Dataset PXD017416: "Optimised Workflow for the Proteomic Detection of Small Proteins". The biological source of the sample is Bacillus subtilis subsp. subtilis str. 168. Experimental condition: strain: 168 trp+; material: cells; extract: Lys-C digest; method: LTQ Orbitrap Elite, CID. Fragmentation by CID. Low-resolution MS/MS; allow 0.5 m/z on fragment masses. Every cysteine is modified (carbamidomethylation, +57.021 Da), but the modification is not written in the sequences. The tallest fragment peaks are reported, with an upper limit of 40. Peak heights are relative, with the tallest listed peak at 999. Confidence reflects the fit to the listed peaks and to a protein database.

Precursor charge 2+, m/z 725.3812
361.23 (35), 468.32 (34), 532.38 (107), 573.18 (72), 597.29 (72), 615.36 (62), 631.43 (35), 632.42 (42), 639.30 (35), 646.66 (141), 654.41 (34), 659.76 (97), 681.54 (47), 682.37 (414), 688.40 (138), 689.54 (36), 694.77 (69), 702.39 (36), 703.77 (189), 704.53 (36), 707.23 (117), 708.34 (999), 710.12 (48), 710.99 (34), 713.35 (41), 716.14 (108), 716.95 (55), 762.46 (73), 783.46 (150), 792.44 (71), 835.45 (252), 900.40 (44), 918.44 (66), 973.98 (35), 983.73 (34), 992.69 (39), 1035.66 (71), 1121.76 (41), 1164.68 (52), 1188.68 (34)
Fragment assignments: 361.23 y3 +VDK, 532.38 y4 +K(carb), 631.43 y5 +V, 688.40 y6 +G, 835.45 y7 +F, 1035.66 y9 +SI, 1164.68 y10 +E, 632.42 y11²⁺ +V, 615.36 b6, 762.46 b7 +F, 918.44 b9 +GV, 1188.68 b11 +K(carb)V, 597.29 b6-H2O, 900.40 b9-H2O, 716.14 precursor-H2O²⁺, 689.54 y6 iso1
Peptide call: DAVESIFGVK(carb)VDK (0.90)
Modifications: carbamylation on K10
Molecular formula: C64H104N16O22
Precursor mass error: -2.2 ppm
Intensity explained: 30%
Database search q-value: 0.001
From protein: Large ribosomal subunit protein uL23 (rplW, P42924)
Location: 41-53
Organism: Bacillus subtilis
Observed mass: 1448.748 Da